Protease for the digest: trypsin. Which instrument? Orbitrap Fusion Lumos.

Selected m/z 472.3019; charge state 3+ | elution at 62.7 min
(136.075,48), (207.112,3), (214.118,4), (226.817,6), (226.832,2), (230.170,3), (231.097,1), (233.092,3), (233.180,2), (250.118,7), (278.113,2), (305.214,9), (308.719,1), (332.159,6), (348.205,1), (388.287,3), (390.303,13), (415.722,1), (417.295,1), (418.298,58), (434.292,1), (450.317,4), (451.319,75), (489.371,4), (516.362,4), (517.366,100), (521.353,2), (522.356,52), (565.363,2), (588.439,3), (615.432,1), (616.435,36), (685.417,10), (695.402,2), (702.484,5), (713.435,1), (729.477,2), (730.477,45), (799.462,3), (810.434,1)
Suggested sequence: [+304.2071]-IVVNYAK[+304.2071]
Est. probability: 99%
Mods: a TMTpro tag on the N-terminus and a TMTpro tag on K7
Precursor error: -0.1 ppm
Bond coverage: 6 of 6
Observed mass: 1413.884 Da
Assigned peaks:
136.075: Y immonium
214.118: int VN
250.118: int NY-CO
278.113: int NY
305.214: whole tag
390.303: a1
418.298: b1
434.292: y1-NH3
451.319: y1
489.371: a2
517.366: b2
522.356: y2
588.439: a3
616.435: b3
685.417: y3
702.484: a4
730.477: b4
799.462: y4